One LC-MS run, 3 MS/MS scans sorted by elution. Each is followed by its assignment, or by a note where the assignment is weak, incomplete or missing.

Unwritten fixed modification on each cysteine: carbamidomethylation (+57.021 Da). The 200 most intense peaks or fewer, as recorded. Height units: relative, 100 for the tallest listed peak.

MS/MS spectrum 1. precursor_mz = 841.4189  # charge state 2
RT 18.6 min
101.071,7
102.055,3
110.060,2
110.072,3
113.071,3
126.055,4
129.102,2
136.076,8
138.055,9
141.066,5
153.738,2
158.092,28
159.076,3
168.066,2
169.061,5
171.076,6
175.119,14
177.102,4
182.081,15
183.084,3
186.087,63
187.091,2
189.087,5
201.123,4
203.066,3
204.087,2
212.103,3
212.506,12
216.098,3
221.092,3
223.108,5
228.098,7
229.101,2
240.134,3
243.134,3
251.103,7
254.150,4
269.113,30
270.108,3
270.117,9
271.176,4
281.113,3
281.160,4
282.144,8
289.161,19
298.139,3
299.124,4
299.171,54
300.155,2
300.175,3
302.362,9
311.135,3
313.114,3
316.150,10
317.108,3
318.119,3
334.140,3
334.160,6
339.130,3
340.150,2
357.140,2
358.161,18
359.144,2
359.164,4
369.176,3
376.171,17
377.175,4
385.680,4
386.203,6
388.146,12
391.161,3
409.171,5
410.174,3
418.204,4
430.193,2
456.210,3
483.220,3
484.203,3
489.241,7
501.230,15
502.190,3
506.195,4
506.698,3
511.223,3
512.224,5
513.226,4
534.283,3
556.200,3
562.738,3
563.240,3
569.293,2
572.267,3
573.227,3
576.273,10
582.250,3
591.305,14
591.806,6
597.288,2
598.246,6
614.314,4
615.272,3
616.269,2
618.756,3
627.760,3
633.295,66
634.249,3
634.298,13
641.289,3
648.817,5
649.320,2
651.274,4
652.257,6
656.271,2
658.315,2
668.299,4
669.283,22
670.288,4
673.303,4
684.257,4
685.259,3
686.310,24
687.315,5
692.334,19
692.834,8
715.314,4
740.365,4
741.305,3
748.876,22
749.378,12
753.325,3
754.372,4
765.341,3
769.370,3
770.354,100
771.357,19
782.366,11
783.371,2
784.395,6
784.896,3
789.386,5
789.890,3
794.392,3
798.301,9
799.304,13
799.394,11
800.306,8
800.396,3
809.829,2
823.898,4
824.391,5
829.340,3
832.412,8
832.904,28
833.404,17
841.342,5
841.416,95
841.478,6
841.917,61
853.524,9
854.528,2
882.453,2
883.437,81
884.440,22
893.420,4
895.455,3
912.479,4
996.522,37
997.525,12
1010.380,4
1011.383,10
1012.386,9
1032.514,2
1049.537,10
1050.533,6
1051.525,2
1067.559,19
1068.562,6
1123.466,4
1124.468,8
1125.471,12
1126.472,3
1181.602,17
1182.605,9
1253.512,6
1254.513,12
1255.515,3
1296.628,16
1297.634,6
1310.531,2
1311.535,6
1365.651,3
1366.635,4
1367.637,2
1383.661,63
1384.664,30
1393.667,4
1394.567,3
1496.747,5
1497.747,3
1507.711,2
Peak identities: 175.12 = y1, 289.16 = y2, 418.20 = y3, 489.24 = y4, 576.27 = y5, 633.30 = y6, 770.35 = y7, 883.44 = y8, 996.52 = y9, 1067.56 = y10, 534.28 = y10++, 1181.60 = y11, 591.31 = y11++, 1296.63 = y12, 648.82 = y12++, 1383.66 = y13, 692.33 = y13++, 1496.75 = y14, 748.88 = y14++, 784.40 = y15++, 186.09 = b2, 299.17 = b3, 386.20 = b4, 501.23 = b5, 615.27 = b6, 686.31 = b7, 799.39 = b8, 912.48 = b9, 1049.54 = b10, 1393.67 = b14, 1507.71 = b15, 753.33 = y7-NH3, 1365.65 = y13-H2O, 1366.64 = y13-NH3, 740.37 = y14-NH3++, 169.06 = b2-NH3, 281.16 = b3-H2O, 282.14 = b3-NH3, 369.18 = b4-NH3, 483.22 = b5-H2O, 484.20 = b5-NH3, 598.25 = b6-NH3, 668.30 = b7-H2O, 669.28 = b7-NH3, 782.37 = b8-NH3, 895.46 = b9-NH3, 1032.51 = b10-NH3, 158.09 = a2, 271.18 = a3, 658.32 = a7, 832.41 = prec-H2O++, 832.90 = prec-NH3++, 841.42 = prec++, 141.07 = int. SA-H2O, 159.08 = int. SA, 201.12 = int. IS, 203.07 = int. SD, 216.10 = int. GSA, 298.14 = int. ISD-H2O, 316.15 = int. ISD, 317.11 = int. SDN, 388.15 = int. SDNA, 430.19 = int. ISDN, 110.07 = immonium H, 187.09 = b2 M+1, 300.18 = b3 M+1, 591.81 = y11++ M+1, 634.30 = y6 M+1, 649.32 = y12++ M+1, 670.29 = b7-NH3 M+1, 687.32 = b7 M+1, 692.83 = y13++ M+1, 749.38 = y14++ M+1, 771.36 = y7 M+1, 783.37 = b8-NH3 M+1, 784.90 = y15++ M+1, 800.40 = b8 M+1, 833.40 = prec-NH3++ M+1, 841.92 = prec++ M+1, 884.44 = y8 M+1, 997.53 = y9 M+1, 1050.53 = b10 M+1, 1068.56 = y10 M+1, 1182.61 = y11 M+1, 1297.63 = y12 M+1, 1367.64 = y13-NH3 M+1, 1384.66 = y13 M+1, 1497.75 = y14 M+1
Rank 1: NAISDNAIIHGSAQ[+0.9840]NR - very strong, 98%
Calculated mass: 1680.8180 Da
Matched intensity: 70%

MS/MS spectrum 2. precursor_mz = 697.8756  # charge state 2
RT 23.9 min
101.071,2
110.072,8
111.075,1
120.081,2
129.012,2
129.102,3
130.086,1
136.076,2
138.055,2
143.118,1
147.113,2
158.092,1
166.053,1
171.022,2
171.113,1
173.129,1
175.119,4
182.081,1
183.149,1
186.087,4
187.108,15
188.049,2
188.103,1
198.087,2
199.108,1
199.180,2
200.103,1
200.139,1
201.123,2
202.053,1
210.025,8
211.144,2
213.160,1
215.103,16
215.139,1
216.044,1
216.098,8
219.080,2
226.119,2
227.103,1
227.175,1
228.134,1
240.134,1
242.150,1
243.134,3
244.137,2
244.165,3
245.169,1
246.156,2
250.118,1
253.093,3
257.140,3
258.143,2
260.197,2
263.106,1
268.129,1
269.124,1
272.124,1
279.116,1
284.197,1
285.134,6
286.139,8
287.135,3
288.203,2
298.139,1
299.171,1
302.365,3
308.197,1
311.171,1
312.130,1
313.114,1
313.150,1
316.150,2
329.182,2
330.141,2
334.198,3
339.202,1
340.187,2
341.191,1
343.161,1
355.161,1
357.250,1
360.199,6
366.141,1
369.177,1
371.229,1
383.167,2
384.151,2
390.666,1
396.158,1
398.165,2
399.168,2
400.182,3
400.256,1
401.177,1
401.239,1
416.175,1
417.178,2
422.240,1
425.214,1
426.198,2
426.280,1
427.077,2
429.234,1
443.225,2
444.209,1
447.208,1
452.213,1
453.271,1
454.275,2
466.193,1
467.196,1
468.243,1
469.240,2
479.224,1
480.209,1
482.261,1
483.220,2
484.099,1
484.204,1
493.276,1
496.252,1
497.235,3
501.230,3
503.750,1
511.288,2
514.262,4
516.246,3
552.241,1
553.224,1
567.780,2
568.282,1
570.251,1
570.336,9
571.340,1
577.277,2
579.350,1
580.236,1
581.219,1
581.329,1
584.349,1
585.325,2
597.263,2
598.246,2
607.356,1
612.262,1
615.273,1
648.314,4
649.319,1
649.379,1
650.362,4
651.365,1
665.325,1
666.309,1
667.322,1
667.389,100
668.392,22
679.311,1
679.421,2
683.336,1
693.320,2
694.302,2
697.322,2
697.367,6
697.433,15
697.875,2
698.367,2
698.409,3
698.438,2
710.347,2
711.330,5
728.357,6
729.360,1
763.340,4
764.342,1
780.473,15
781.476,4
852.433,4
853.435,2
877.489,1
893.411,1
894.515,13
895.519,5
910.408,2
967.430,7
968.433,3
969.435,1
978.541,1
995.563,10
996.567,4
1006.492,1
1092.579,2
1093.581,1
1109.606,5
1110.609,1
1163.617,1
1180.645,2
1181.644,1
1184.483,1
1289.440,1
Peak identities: 175.12 = y1, 246.16 = y2, 360.20 = y3, 570.34 = y5, 667.39 = y6, 334.20 = y6++, 780.47 = y7, 894.52 = y8, 995.56 = y9, 1109.61 = y10, 1180.65 = y11, 215.10 = b2, 286.14 = b3, 400.18 = b4, 501.23 = b5, 615.27 = b6, 728.36 = b7, 158.09 = y1-NH3, 650.36 = y6-NH3, 877.49 = y8-NH3, 978.54 = y9-NH3, 1092.58 = y10-NH3, 1163.62 = y11-NH3, 268.13 = b3-H2O, 483.22 = b5-H2O, 484.20 = b5-NH3, 597.26 = b6-H2O, 598.25 = b6-NH3, 710.35 = b7-H2O, 711.33 = b7-NH3, 187.11 = a2, 697.88 = prec++, 143.12 = int. VA-CO, 171.11 = int. VA, 183.15 = int. LP-CO, 186.09 = int. AN, 188.10 = int. NT-CO, 198.09 = int. NT-H2O, 200.14 = int. NL-CO, 211.14 = int. LP, 216.10 = int. NT, 228.13 = int. NL, 269.12 = int. ANT-H2O, 287.14 = int. ANT, 299.17 = int. INA, 308.20 = int. LPP, 311.17 = int. TNL-H2O, 312.13 = int. NTN-H2O, 329.18 = int. TNL, 330.14 = int. NTN, 401.18 = int. ANTN, 422.24 = int. NLPP, 443.23 = int. NTNL, 493.28 = int. PPINA, 571.34 = y5 M+1, 651.37 = y6-NH3 M+1, 668.39 = y6 M+1, 729.36 = b7 M+1, 781.48 = y7 M+1, 895.52 = y8 M+1, 996.57 = y9 M+1, 1093.58 = y10-NH3 M+1, 1110.61 = y10 M+1, 1181.64 = y11 M+1
Rank 1: DVANTNLPPINAR - moderate, 70%; alternatively DVANTNIPPINAR - very weak, 30%
Leucine and isoleucine cannot be told apart here.

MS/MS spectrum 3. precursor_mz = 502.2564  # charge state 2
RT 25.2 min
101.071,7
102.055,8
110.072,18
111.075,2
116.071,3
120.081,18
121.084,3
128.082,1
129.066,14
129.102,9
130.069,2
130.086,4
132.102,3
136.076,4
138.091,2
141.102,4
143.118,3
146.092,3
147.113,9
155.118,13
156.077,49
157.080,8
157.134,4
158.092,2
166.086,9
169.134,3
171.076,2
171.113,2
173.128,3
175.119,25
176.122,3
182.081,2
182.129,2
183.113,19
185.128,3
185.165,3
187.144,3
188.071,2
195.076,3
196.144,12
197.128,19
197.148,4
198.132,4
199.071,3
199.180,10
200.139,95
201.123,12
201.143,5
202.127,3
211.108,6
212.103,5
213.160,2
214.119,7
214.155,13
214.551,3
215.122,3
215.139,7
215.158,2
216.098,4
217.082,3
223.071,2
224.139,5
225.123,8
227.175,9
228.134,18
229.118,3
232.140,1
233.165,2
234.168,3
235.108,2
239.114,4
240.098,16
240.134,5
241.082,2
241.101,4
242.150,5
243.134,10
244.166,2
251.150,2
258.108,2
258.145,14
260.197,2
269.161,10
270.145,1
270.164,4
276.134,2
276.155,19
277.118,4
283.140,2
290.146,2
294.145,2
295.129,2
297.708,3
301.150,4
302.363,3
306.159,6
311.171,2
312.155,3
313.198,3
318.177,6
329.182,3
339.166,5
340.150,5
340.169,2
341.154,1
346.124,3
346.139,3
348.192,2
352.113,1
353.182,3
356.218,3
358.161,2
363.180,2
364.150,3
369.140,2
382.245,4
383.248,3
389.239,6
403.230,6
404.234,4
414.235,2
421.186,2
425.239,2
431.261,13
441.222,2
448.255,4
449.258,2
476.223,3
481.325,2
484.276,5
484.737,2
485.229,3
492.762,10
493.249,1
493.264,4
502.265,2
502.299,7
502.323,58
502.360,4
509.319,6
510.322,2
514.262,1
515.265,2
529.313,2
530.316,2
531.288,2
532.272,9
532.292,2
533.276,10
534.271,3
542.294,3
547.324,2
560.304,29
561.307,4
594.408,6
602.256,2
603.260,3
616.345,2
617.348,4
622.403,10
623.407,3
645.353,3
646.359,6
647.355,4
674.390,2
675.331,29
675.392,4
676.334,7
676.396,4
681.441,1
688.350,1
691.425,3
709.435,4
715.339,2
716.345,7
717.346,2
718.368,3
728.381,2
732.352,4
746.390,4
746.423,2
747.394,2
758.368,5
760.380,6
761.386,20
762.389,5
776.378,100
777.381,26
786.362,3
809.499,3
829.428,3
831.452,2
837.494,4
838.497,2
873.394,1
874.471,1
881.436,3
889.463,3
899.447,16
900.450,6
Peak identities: 175.12 = y1, 318.18 = y2, 431.26 = y3, 560.30 = y4, 675.33 = y5, 776.38 = y6, 889.46 = y7, 228.13 = b2, 329.18 = b3, 158.09 = y1-NH3, 301.15 = y2-NH3, 414.24 = y3-NH3, 542.29 = y4-H2O, 758.37 = y6-H2O, 211.11 = b2-NH3, 311.17 = b3-H2O, 312.16 = b3-NH3, 200.14 = a2, 493.25 = prec-H2O++, 340.15 = int. DEL-H2O, 346.12 = int. TDE, 358.16 = int. DEL, 102.06 = immonium E, 176.12 = y1 M+1, 201.14 = a2 M+1, 341.15 = int. DEL-H2O M+1, 561.31 = y4 M+1, 676.33 = y5 M+1, 777.38 = y6 M+1
Rank 1: NLTDELE[+14.0157]R - strong, 90%
Calculated mass: 1002.4982 Da
Matched intensity: 32%

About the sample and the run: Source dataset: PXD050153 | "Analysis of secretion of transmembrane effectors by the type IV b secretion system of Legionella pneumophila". The sample analysed here came from Legionella pneumophila. Digested with trypsin. Fragment spectra were generated by HCD and measured on Q Exactive.